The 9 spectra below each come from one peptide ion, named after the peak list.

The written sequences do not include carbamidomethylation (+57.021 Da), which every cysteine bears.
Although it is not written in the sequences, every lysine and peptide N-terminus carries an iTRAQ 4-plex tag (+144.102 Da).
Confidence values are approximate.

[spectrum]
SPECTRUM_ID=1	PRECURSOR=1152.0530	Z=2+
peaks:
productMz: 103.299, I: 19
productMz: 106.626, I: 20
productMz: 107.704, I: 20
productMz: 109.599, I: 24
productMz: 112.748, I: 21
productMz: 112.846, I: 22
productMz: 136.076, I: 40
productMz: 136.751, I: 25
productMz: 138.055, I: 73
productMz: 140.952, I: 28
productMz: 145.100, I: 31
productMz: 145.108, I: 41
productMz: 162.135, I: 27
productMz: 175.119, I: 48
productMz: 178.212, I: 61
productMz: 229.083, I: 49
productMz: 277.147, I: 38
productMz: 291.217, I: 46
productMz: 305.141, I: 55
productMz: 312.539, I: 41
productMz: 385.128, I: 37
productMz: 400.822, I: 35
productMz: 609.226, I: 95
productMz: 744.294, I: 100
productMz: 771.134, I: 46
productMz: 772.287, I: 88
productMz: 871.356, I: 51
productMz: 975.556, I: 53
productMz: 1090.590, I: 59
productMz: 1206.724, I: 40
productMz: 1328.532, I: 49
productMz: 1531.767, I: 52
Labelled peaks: Imm-Y (136.076), tag ion (145.108), y1 (175.119), a1 (277.147), b1 (305.141), b4 (609.226), a5 (744.294), b5 (772.287), b6 (871.356), y9 (975.556), y10 (1090.590), b10 (1328.532)
Match: CCSGYVVQDDVVMGTLTVR
Conf.: 90%
Alternative assignments: nothing close
Mods: only the fixed ones | Formula: C93[13C]3H159N26[15N]O32S3 | Calculated monoisotopic mass: 2302.0878 Da | Explained intensity: 50% | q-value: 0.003 | Neutral mass: 2302.091 Da

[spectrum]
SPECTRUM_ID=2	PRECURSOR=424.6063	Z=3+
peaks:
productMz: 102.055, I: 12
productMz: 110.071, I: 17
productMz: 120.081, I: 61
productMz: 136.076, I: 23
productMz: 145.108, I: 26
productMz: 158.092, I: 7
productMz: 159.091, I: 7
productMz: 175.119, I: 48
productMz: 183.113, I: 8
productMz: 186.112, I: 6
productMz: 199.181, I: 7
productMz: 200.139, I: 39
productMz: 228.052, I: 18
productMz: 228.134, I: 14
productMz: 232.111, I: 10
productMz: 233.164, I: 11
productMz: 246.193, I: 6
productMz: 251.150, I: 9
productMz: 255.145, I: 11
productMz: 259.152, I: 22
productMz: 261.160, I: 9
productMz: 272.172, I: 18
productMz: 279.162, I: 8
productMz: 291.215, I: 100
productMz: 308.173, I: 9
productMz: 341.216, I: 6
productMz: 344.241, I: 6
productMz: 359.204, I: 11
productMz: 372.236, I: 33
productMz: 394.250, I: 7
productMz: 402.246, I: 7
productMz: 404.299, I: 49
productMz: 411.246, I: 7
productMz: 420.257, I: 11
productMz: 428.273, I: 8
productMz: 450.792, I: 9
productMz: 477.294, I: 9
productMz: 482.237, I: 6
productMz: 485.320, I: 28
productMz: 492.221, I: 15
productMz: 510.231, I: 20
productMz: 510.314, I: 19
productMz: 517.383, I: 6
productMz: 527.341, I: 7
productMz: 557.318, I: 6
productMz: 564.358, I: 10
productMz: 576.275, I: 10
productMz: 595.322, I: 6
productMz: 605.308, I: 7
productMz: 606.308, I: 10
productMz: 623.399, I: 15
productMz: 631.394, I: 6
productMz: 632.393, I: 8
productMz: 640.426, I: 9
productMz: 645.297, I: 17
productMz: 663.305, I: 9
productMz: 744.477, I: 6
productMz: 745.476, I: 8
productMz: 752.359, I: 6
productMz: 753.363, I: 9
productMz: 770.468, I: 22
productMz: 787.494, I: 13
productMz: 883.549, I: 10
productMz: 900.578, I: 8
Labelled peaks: Imm-F (120.081), tag ion (145.108), y1-NH3 (158.092), y1 (175.119), int IF-CO (233.164), y2-NH3 (255.145), b1 (259.152), int IF (261.160), y2 (272.172), a2 (344.241), b2 (372.236), y6++ (394.250), y3-NH3 (411.246), y3 (428.273), y7++ (450.792), b3 (485.320), y4-NH3 (510.314), y4 (527.341), y5-NH3 (623.399), b4 (632.393), y5 (640.426), b5 (745.476), y6-NH3 (770.468), y6 (787.494), y7-NH3 (883.549), y7 (900.578)
Match: NIIFLVRPR
Conf.: 99%
Alternative assignments: nothing close
Mods: only the fixed ones | Formula: C57[13C]3H102N17[15N]O12 | Calculated monoisotopic mass: 1270.7996 Da | Explained intensity: 45% | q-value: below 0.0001 | Neutral mass: 1270.797 Da

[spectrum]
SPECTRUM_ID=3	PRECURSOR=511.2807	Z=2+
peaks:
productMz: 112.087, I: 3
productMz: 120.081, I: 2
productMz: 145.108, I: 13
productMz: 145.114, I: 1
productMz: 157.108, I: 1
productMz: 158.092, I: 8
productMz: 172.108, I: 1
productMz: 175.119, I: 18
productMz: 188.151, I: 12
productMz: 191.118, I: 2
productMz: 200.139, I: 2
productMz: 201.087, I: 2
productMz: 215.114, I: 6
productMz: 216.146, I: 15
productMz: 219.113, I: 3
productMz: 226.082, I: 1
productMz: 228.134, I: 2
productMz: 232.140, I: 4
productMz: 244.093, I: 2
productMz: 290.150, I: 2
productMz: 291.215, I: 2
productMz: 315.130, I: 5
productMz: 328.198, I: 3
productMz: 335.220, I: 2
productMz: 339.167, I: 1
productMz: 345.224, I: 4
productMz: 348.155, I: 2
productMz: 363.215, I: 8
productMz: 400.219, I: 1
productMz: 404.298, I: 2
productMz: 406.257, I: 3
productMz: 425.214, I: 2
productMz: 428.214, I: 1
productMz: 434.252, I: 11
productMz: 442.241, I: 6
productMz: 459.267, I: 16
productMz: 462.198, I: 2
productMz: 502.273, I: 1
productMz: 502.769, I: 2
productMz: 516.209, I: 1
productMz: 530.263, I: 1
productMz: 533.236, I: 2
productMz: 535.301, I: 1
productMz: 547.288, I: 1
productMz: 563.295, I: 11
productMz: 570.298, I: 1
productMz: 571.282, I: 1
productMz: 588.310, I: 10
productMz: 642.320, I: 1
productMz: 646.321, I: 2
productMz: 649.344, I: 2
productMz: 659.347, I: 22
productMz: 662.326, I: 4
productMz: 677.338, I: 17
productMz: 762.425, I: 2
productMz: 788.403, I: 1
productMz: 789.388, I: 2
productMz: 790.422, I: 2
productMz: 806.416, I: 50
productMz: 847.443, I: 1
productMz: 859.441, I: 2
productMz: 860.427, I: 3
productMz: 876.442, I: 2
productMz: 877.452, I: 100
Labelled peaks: Imm-R-NH3 (112.087), Imm-F (120.081), tag ion (145.108), y1-H2O (157.108), y1-NH3 (158.092), y1 (175.119), a1 (188.151), int FA-CO (191.118), int NL-CO (200.139), int AE (201.087), y2-NH3 (215.114), b1 (216.146), int FA (219.113), int EN-H2O (226.082), int NL (228.134), y2 (232.140), int EN (244.093), int AEN (315.130), y3-NH3 (328.198), a2 (335.220), y3 (345.224), int FAE (348.155), b2 (363.215), a3 (406.257), int AENL (428.214), b3 (434.252), y4-NH3 (442.241), y4 (459.267), int FAEN (462.198), precursor-H2O++ (502.273), precursor-NH3++ (502.769), a4 (535.301), b4 (563.295), y5-H2O (570.298), y5-NH3 (571.282), y5 (588.310), y6-NH3 (642.320), a5 (649.344), y6 (659.347), b5 (677.338), a6 (762.425), y7-H2O (788.403), y7-NH3 (789.388), b6 (790.422), y7 (806.416), b7 (847.443)
Match: AFAENLGR
Conf.: 99%
Alternative assignments: nothing close
Mods: only the fixed ones | Formula: C42[13C]3H72N13[15N]O13 | Calculated monoisotopic mass: 1020.5474 Da | Explained intensity: 69% | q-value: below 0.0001 | Neutral mass: 1020.547 Da

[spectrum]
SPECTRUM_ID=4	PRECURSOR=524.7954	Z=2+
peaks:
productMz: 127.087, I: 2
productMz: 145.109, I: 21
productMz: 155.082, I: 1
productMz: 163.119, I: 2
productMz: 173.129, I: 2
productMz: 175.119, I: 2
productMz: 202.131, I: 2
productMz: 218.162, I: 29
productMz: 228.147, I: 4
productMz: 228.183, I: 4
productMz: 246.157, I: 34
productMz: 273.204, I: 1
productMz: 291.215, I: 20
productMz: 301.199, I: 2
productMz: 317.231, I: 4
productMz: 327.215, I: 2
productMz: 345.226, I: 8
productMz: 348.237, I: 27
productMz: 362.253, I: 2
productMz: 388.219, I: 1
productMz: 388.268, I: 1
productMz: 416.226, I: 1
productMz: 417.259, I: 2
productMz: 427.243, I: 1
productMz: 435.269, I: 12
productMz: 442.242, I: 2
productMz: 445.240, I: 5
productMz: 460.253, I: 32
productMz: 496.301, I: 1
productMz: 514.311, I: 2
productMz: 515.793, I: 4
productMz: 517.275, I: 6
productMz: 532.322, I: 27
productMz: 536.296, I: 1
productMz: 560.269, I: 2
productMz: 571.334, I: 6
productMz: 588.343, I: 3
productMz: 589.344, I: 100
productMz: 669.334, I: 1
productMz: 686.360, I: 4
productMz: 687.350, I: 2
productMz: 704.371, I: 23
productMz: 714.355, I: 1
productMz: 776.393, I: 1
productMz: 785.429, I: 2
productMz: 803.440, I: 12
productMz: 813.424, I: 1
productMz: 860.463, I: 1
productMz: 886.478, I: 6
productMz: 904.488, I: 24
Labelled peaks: int GP-CO (127.087), tag ion (145.109), int GP (155.082), a1 (218.162), b1 (246.157), y1-H2O (273.204), y1 (291.215), a2 (317.231), b2-H2O (327.215), b2 (345.226), y2 (348.237), y3-H2O (417.259), y3 (435.269), b3-H2O (442.242), b3 (460.253), y4-H2O (514.311), precursor-H2O++ (515.793), b4 (517.275), y4 (532.322), y5-H2O (571.334), y5 (589.344), y6-H2O (686.360), y6-NH3 (687.350), y6 (704.371), y7-H2O (785.429), y7 (803.440)
Match: TVDGPSGK
Conf.: 99%
Alternative assignments: nothing close
Mods: only the fixed ones | Formula: C39[13C]6H77N11[15N]2O15 | Calculated monoisotopic mass: 1047.5804 Da | Explained intensity: 84% | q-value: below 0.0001 | Neutral mass: 1047.576 Da

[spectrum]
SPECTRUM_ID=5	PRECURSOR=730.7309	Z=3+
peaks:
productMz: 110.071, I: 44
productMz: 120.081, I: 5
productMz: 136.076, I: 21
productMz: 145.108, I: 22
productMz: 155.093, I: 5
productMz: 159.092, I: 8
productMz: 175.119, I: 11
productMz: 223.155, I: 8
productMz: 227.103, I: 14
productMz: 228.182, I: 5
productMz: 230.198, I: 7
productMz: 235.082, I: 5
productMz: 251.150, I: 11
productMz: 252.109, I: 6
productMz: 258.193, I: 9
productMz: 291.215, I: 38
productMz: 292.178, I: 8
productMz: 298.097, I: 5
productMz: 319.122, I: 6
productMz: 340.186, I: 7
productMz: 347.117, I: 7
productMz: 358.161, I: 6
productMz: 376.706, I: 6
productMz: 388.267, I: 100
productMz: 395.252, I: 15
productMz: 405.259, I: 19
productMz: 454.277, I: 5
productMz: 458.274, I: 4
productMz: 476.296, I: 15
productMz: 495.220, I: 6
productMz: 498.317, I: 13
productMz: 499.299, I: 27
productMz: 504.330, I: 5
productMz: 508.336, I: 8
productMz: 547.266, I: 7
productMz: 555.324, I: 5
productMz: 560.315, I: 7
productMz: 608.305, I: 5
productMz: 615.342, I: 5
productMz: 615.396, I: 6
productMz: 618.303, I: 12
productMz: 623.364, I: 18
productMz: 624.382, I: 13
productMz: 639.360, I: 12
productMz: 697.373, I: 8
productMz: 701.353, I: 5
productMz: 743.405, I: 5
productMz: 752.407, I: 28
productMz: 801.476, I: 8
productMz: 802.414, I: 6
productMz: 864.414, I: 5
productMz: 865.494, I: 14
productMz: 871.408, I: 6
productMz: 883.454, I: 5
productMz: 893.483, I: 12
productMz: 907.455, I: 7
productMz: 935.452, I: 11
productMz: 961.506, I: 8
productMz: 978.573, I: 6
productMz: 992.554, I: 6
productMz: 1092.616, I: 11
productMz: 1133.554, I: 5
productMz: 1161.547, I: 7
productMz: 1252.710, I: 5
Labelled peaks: Imm-H (110.071), tag ion (145.108), Imm-W (159.092), int HI-CO (223.155), a1 (230.198), int HI (251.150), int NH (252.109), b1 (258.193), y1 (291.215), int HC (298.097), int CW-CO (319.122), int CW (347.117), int IDE (358.161), b5++ (376.706), y2 (388.267), b2 (395.252), int HIDE (495.220), y3-H2O (498.317), y3-NH3 (499.299), b3 (508.336), b9++ (615.342), y4 (615.396), b4 (623.364), b5 (752.407), y5 (801.476), b6 (865.494), y6 (961.506), b7 (978.573), b8 (1092.616)
Match: LHIDEILNHCWVQPK
Conf.: 99%
Alternative assignments: nothing close
Mods: only the fixed ones | Formula: C94[13C]6H156N26[15N]2O25S | Calculated monoisotopic mass: 2189.1659 Da | Explained intensity: 62% | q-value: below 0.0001 | Neutral mass: 2189.171 Da

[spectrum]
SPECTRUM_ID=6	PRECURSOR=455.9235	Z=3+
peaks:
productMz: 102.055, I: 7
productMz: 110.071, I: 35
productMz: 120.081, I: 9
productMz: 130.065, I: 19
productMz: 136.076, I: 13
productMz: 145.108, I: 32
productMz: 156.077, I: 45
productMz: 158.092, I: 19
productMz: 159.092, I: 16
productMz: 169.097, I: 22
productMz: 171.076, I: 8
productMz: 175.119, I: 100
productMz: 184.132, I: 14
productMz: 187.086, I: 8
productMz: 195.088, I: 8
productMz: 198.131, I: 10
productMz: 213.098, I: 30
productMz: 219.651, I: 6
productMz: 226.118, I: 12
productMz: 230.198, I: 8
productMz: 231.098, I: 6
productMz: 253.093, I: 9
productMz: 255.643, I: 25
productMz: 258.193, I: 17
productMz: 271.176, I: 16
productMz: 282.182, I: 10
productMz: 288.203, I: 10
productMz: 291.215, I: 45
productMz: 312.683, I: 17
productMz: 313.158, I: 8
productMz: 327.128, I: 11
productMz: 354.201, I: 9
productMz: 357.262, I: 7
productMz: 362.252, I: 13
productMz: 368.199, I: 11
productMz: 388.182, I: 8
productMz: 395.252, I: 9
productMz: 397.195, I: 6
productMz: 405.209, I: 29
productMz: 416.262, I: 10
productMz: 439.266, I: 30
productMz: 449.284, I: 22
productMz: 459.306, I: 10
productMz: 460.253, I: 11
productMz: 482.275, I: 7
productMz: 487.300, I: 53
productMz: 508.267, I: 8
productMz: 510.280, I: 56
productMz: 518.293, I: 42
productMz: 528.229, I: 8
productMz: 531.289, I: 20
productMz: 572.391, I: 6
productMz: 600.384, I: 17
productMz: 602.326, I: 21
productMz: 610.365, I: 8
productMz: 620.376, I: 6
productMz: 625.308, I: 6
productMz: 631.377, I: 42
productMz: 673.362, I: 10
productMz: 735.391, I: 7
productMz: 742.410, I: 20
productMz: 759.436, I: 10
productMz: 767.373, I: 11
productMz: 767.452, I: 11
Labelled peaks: Imm-E (102.055), Imm-H (110.071), tag ion (145.108), y1-NH3 (158.092), y1 (175.119), b2++ (198.131), a1 (230.198), b3++ (255.643), b1 (258.193), b5++ (368.199), y3-NH3 (388.182), b2 (395.252), y3 (405.209), b3 (510.280), y4 (518.293), y5 (631.377), b5 (735.391), y6-NH3 (742.410), y6 (759.436)
Match: IHDPQLLTER
Conf.: 99%
Alternative assignments: nothing close
Mods: only the fixed ones | Formula: C57[13C]3H100N17[15N]O18 | Calculated monoisotopic mass: 1364.7534 Da | Explained intensity: 43% | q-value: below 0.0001 | Neutral mass: 1364.749 Da

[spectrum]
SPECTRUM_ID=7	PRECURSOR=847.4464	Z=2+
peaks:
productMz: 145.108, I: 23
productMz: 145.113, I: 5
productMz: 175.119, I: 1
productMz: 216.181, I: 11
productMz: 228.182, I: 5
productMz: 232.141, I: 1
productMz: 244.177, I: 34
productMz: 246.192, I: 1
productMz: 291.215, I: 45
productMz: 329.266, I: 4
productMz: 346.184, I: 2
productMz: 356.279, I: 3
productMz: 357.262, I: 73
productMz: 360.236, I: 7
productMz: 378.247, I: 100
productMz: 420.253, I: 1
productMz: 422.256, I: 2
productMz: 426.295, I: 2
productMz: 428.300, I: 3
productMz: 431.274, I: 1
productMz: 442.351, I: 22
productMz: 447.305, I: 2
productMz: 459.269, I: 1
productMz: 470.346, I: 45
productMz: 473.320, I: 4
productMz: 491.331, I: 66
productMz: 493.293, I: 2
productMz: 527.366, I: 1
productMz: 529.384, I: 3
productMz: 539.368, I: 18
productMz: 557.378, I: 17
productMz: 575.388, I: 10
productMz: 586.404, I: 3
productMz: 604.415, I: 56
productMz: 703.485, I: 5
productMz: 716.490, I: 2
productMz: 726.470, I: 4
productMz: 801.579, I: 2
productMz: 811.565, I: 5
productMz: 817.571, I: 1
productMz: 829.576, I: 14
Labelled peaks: tag ion (145.108), b1 (232.141), y1 (291.215), b2 (346.184), a3 (431.274), y3 (447.305), b3 (459.269)
Match: SNISSLDEQEGVK
Conf.: 90%
Alternative assignments: nothing close
Mods: only the fixed ones | Formula: C65[13C]6H120N18[15N]2O27 | Calculated monoisotopic mass: 1692.8774 Da | Explained intensity: 12% | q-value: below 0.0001 | Neutral mass: 1692.878 Da

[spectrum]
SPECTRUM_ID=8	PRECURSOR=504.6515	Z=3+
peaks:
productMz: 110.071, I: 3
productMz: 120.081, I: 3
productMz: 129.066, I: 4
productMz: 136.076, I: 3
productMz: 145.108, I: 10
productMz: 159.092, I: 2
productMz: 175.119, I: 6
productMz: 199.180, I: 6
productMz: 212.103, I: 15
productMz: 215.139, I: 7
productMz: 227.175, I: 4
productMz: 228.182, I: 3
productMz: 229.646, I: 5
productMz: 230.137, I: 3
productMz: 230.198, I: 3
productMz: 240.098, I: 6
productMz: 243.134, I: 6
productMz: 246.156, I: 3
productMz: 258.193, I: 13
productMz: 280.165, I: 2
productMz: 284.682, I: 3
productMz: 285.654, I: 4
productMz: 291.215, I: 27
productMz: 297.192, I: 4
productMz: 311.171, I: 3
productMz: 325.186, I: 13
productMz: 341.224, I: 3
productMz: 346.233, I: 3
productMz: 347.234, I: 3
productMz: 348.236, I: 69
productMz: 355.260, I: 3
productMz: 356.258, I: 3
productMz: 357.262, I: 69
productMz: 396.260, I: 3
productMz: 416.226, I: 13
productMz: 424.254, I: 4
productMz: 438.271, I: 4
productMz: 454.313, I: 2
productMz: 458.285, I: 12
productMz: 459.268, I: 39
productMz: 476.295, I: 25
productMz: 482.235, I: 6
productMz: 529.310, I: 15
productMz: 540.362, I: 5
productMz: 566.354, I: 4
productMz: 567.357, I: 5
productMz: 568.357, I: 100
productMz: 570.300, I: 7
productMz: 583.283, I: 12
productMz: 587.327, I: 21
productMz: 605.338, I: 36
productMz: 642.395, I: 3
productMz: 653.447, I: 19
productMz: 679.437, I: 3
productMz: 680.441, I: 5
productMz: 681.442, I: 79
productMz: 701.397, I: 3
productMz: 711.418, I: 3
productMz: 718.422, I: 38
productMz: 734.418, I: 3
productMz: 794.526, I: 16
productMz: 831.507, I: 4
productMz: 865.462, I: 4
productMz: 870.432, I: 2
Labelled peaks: tag ion (145.108), int IL-CO (199.180), int PN (212.103), int LE-CO (215.139), int IL (227.175), y3-NH3++ (230.137), a1 (230.198), int LE (243.134), b1 (258.193), y1 (291.215), int VPN (311.171), int PNI (325.186), y2 (348.236), b2 (357.262), int VPNI (424.254), int PNIL (438.271), b3 (454.313), y3-H2O (458.285), y3-NH3 (459.268), y3 (476.295), a4 (540.362), b4 (568.357), y4-H2O (587.327), y4 (605.338), a5 (653.447), b5 (681.442), y5-NH3 (701.397), y5 (718.422), b6 (794.526), y6 (831.507)
Match: IVPNILLEQGK
Conf.: 99%
Alternative assignments: nothing close
Mods: only the fixed ones | Formula: C64[13C]6H122N16[15N]2O18 | Calculated monoisotopic mass: 1510.9326 Da | Explained intensity: 81% | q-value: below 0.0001 | Neutral mass: 1510.933 Da

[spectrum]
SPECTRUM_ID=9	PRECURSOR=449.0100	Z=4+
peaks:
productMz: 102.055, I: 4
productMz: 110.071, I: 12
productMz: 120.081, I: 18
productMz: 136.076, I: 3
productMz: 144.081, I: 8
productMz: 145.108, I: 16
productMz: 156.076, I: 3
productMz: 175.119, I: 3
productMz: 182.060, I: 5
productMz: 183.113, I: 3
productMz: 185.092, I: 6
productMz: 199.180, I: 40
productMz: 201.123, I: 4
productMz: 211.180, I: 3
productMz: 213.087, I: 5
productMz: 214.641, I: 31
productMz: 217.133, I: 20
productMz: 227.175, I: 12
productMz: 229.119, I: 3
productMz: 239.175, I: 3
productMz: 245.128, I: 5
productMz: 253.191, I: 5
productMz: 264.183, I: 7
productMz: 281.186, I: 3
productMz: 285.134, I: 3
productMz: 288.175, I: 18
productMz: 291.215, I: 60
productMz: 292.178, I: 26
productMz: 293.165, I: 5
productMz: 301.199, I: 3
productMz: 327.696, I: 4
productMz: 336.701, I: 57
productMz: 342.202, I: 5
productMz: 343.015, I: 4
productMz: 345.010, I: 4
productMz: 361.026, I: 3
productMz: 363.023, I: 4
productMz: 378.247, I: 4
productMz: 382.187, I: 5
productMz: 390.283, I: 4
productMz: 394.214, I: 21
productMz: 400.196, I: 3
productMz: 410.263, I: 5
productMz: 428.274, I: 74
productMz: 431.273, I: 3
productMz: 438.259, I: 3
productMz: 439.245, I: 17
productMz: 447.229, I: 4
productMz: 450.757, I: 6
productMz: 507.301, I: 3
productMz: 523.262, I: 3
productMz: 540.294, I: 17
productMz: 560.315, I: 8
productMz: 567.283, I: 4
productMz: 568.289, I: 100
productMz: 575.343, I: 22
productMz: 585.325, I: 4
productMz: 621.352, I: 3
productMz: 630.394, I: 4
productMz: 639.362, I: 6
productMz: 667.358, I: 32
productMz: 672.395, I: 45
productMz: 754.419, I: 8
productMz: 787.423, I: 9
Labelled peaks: Imm-E (102.055), Imm-H (110.071), Imm-F (120.081), tag ion (145.108), int DP-CO (185.092), int IL-CO (199.180), int EV-CO (201.123), int DP (213.087), y2++ (214.641), int PF-CO (217.133), int IL (227.175), int EV (229.119), int PF (245.128), a1 (264.183), int FH (285.134), y3++ (288.175), y1 (291.215), b1 (292.178), y4++ (336.701), int EVI (342.202), int PFH (382.187), y5++ (394.214), y2-H2O (410.263), y2 (428.274), b2 (439.245), y6++ (450.757), y7++ (507.301), a3 (540.294), b3 (568.289), y3 (575.343), a4 (639.362), b4 (667.358), y4 (672.395), y5 (787.423)
Match: FFEVILIDPFHK
Conf.: 99%
Alternative assignments: nothing close
Mods: only the fixed ones | Formula: C84[13C]6H133N17[15N]2O19 | Calculated monoisotopic mass: 1792.0167 Da | Explained intensity: 86% | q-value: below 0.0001 | Neutral mass: 1792.011 Da

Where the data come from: The sample material stems from Mus musculus. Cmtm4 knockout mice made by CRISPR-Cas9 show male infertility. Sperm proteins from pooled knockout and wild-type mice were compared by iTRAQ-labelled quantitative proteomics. The sample: material: sperm; itraq mix: Cmtm4 knockout and wild type. Proteins were cut into peptides with trypsin. Instrument used: Q Exactive.